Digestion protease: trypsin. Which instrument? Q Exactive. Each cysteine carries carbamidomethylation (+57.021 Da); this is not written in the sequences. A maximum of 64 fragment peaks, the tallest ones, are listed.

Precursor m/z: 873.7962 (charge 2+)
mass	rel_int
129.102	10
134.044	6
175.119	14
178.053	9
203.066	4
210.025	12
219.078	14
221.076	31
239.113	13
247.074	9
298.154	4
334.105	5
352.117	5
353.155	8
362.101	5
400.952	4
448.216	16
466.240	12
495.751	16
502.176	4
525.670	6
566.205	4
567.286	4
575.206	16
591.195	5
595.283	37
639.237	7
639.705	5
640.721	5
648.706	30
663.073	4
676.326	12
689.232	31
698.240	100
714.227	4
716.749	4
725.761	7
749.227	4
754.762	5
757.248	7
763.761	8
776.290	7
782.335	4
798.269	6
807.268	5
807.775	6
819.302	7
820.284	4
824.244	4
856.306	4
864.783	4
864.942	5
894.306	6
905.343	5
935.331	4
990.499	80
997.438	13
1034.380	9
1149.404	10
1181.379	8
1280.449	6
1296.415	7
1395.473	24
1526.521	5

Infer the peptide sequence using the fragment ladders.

Precursor record: m/z 873.7962 | charge 2+ | neutral mass 1745.578 Da.

Starting from water plus a proton (19.018), the y series reads from the C-terminus:
y1 134.044: +115.026 = D
y2 221.076: +87.032 = S
y3 352.117: +131.041 = M
Taking the last y ion from MH+ leaves 1394.47 = an unresolved gap

b ladder, starting at 1.007 for a proton, read from the N-terminus:
b(n) 502.176: +501.169 = an unresolved gap
b(n) 639.237: +137.061 = H
b(n) 776.290: +137.053 = H
b(n) 905.343: +129.053 = E
b(n) 1034.380: +129.037 = E
b(n) 1149.404: +115.024 = D
b(n) 1280.449: +131.045 = M
b(n) 1395.473: +115.024 = D
b(n) 1526.521: +131.048 = M
From the final b ion to the full peptide (MH+, water subtracted): 202.05 = a gap, perhaps D + S

That gives <501.169>HHEEDMDMSD; these steps do not settle the rest.

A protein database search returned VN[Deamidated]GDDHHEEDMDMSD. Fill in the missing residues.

501.169: VN[Deamidated]GDD, 501.171 by calculation
Whole peptide: calculated 1745.578 Da, measured 1745.578.

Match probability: 0.90
Explained peaks: 134.044 y1, 203.066 y2-H2O, 219.078 internal-MS, 221.076 y2, 247.074 internal-DM, 334.105 y3-H2O, 352.117 y3, 362.101 internal-DMD, 502.176 b5, 566.205 b10-H2O++, 575.206 b10++, 639.237 b6, 640.721 b11++, 689.232 b12-H2O++, 698.240 b12++, 754.762 b13-H2O++, 763.761 b13++, 776.290 b7, 798.269 b14-H2O++, 824.244 y7-H2O, 864.783 p-H2O++, 905.343 b8, 1034.380 b9, 1149.404 b10, 1280.449 b11, 1395.473 b12, 1526.521 b13